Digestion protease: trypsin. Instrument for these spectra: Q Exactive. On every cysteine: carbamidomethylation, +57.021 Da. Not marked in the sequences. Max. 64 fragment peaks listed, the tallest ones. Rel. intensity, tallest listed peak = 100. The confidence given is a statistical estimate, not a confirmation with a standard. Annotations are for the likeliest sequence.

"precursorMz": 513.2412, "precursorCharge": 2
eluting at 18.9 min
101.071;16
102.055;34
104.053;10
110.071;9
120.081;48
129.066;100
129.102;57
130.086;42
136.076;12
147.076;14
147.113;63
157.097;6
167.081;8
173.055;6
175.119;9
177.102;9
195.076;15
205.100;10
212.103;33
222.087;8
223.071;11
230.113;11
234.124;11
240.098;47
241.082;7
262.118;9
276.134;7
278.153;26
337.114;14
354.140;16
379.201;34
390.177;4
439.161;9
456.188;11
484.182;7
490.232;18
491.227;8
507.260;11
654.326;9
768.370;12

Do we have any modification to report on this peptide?
No.

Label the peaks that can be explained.
147.113  y1 +K
278.153  y2 +M
379.201  y3 +T
507.260  y4 +Q
654.326  y5 +F
768.370  y6 +N
129.102  y1-18
130.086  y1-17
490.232  y4-17
240.098  b2-18
241.082  b2-17
354.140  b3-18
102.055  a1
230.113  a2
234.124  NF-28 internal
262.118  NF internal
276.134  FQ internal
390.177  QNF internal
491.227  NFQT internal
101.071  Q immonium
104.053  M immonium
120.081  F immonium

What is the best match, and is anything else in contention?
1. EQNFQTMK, probability 99%

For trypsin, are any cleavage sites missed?
No missed sites.

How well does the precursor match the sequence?
Error in ppm: +3.0 (calculated m/z 513.2397).

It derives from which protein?
Alpha-2-macroglobulin (A2M, F6QAD8), residues 313 to 320.

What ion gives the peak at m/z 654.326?
m/z 654.326 = y5; the last 5 residues (FQTMK), charge 1+.